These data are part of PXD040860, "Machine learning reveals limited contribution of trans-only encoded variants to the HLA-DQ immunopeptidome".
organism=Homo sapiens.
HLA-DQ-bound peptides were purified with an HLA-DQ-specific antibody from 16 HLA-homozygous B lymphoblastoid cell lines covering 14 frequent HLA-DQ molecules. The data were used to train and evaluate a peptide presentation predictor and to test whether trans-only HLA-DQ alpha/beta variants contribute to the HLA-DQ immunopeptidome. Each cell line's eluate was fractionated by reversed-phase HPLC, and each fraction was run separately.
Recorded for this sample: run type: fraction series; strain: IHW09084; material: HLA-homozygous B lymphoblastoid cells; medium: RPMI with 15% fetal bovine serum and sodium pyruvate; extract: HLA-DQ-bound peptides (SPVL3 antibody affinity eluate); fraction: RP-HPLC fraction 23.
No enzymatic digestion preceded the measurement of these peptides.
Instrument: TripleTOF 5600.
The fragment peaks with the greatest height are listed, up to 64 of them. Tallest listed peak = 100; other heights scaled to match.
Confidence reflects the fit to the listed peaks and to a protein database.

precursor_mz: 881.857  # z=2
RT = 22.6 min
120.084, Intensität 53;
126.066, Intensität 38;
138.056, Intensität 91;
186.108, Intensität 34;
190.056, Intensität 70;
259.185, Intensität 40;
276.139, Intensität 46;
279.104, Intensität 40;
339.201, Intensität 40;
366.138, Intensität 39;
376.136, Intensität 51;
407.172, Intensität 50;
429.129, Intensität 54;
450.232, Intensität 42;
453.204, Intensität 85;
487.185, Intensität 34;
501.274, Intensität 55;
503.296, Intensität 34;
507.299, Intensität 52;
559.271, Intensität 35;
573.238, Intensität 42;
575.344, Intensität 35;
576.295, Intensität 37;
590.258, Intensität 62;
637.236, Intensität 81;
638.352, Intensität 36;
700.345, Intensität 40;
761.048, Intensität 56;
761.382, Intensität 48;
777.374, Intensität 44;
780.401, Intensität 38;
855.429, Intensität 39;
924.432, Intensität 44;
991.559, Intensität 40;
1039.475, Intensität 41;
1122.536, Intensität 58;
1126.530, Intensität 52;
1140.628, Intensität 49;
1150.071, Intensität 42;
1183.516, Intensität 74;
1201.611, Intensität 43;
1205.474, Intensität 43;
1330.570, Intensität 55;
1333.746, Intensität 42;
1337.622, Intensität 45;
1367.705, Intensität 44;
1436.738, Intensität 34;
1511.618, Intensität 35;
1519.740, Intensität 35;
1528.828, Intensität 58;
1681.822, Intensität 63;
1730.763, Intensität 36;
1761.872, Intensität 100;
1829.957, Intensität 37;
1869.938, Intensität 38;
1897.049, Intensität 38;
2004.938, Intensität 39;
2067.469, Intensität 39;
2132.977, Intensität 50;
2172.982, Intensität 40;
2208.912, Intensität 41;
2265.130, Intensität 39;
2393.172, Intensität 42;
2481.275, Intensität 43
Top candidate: [Acetyl]-M[Oxidation]EGGFGSDFGGSGSGKLD, fairly confident
Formula: C73H107N19O30S | Explained intensity: 18% | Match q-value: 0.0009 | Protein match: Mitochondrial import inner membrane translocase subunit Tim13 (TIMM13, Q9Y5L4) | Species: Homo sapiens | Neutral mass: 1761.699 Da | Stretches of unproven order: E2-G4, G10-S12, G13-D18
Peak assignments: y6 = 576.295; y9 = 777.374; y10 = 924.432; y11 = 1039.475; y13 = 1183.516; y14 = 1330.570; b1 = 190.056; b6 = 637.236; y5-H2O = 501.274; y6-NH3 = 559.271